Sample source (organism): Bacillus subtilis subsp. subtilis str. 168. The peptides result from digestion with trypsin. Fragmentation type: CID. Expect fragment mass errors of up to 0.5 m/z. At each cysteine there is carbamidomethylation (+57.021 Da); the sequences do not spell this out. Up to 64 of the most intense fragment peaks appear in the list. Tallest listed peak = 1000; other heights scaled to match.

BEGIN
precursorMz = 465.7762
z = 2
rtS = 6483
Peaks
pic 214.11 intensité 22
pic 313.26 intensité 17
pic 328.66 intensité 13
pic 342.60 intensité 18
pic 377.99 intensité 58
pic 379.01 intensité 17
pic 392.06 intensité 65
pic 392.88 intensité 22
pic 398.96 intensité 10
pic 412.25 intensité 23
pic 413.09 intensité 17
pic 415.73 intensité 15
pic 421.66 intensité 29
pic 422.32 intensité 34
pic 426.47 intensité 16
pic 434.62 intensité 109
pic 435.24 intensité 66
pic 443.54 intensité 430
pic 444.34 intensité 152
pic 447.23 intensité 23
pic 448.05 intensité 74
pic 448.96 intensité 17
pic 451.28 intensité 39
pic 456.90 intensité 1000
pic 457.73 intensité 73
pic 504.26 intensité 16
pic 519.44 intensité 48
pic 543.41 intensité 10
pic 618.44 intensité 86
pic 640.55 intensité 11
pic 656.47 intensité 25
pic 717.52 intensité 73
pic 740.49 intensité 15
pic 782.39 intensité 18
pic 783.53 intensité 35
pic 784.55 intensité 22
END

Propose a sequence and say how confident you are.
1) (carb)-GIVVMLQK (confidence 85%)

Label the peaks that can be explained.
519.44 y4
618.44 y5
717.52 y6
214.11 b2
412.25 b4
543.41 b5
656.47 b6
784.55 b7
456.90 prec-H2O++